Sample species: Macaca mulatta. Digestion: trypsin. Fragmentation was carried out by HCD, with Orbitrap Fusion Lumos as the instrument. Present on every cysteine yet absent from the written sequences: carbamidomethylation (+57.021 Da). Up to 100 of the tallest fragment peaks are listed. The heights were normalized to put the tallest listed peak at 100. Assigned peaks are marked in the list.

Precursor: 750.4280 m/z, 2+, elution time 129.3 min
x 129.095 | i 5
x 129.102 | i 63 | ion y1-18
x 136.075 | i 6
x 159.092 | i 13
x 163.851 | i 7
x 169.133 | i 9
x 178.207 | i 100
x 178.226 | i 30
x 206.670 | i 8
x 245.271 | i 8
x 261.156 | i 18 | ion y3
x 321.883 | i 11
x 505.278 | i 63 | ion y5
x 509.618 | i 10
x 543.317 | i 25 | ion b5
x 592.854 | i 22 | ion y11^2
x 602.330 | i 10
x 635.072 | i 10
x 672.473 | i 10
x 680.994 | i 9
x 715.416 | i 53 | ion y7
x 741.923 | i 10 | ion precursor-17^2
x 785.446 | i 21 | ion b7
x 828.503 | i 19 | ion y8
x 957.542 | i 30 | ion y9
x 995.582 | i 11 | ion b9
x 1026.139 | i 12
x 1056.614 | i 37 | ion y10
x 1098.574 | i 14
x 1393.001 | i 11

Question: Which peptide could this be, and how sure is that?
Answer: N(deam)SLKVEIPLPFGGK, high, 95%